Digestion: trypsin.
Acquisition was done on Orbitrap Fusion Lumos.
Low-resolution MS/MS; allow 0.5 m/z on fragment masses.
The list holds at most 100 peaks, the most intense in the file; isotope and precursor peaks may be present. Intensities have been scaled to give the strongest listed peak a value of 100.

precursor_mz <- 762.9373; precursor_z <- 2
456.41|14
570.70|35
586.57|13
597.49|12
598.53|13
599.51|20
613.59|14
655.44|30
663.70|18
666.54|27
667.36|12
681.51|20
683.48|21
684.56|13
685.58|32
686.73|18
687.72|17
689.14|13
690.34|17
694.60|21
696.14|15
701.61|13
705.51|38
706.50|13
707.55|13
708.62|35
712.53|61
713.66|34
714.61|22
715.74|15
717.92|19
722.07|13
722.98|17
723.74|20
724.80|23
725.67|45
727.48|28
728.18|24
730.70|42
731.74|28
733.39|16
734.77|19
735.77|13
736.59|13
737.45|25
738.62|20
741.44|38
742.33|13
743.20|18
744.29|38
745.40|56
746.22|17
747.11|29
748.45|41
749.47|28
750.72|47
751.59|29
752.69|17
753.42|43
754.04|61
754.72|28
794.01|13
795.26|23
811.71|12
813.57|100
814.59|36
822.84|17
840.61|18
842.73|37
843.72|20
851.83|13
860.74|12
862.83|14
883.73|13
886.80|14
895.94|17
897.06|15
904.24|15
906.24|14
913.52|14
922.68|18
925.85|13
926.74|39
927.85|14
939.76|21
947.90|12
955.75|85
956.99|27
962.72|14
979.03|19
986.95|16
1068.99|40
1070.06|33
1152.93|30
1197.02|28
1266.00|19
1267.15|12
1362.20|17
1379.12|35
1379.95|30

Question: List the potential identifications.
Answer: ATAELLLGADNPVIK (99%)

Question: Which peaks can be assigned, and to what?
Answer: 456.41: y4, 570.70: y5, 599.51: b6, 685.58: y6, 686.73: y6 isotope, 694.60: b7-H2O, 712.53: b7, 713.66: b7 isotope, 754.04: precursor-H2O^2, 813.57: y8, 814.59: y8 isotope, 840.61: b9, 926.74: y9, 927.85: y9 isotope, 955.75: b10, 1152.93: y11, 1266.00: b13, 1267.15: b13 isotope, 1379.12: b14, 1379.95: b14 isotope